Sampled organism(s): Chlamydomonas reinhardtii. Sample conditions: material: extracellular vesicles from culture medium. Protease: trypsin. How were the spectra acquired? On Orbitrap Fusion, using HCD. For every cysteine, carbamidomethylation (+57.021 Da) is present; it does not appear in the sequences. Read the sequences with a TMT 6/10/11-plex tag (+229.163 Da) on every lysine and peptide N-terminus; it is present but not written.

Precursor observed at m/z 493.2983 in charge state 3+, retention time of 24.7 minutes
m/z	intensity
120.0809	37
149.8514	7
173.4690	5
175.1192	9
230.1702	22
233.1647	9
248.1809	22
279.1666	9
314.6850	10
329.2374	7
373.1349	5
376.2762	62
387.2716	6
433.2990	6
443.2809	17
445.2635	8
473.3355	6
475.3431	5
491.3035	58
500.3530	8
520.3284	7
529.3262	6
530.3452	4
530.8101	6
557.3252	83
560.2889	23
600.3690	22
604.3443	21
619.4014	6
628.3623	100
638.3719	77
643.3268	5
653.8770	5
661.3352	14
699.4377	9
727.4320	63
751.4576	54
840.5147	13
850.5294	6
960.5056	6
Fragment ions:
F immonium 120.0809
tag ion 230.1702
b(1) 329.2374
y(1) 376.2762
b(2) 443.2809
y(2) 491.3035
a(3) 529.3262
b(3) 557.3252
a(4) 600.3690
b(4) 628.3623
y(3) 638.3719
a(5) 699.4377
b(5) 727.4320
y(4) 751.4576
b(6) 840.5147
y(5) 850.5294
Assignment: VNNAVLFDK
Estimated confidence: near certain
Modifications: only the fixed ones
Elemental formula: C62[13C]8H114N14[15N]2O18
Precursor error: +1.7 ppm
Explained intensity: 75%
Bond coverage: 8 of 8
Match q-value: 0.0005
Protein: 40S ribosomal protein S25 (CHLRE_08g382500v5, A8IZ36)
Protein positions: 36-44
Precursor neutral mass: 1476.873 Da
Residues the ladder does not order: none